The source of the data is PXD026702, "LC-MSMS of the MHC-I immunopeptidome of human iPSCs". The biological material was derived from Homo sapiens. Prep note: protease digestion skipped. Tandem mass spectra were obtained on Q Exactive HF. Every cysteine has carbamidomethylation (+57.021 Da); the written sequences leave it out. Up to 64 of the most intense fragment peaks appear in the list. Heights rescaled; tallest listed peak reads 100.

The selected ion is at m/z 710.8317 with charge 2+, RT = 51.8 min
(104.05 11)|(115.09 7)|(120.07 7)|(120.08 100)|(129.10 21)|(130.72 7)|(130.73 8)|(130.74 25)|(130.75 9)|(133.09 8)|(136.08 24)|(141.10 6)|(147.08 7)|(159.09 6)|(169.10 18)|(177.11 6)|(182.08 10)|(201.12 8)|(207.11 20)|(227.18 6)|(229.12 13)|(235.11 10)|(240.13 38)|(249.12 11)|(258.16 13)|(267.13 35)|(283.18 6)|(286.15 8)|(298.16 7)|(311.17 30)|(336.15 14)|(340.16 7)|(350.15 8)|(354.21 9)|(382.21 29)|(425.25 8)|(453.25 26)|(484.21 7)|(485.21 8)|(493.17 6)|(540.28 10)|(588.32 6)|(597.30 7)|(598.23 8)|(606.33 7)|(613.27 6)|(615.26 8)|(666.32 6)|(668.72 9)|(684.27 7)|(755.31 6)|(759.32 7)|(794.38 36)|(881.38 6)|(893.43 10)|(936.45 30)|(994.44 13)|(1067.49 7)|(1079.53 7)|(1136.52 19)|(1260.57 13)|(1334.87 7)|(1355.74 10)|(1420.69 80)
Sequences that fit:
#1 AAPAAASGPNQMSFT (very strong)
Formula: C60H93N17O21S; Precursor error: +2.5 ppm; Intensity explained: 53%; Bonds covered: 11 of 14; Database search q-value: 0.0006; Protein: ATP synthase F(1) complex subunit delta, mitochondrial (ATP5F1D, P30049); Residues: 27-41; Observed mass: 1419.649 Da
Assignments: imm. M at 104.05; a2 at 115.09; y1 at 120.07; imm. F at 120.08; int. AP-CO at 141.10; int. AP at 169.10; int. SF-CO at 207.11; int. SF at 235.11; b3 at 240.13; y2-H2O at 249.12; y2 at 267.13; a4 at 283.18; b4 at 311.17; y3-H2O at 336.15; int. PNQ at 340.16; a5 at 354.21; b5 at 382.21; a6 at 425.25; b6 at 453.25; y4 at 485.21; b7 at 540.28; b8 at 597.30; y5 at 613.27; y8 at 881.38; b11 at 936.45; b12 at 1067.49; b13-H2O at 1136.52; y13-H2O at 1260.57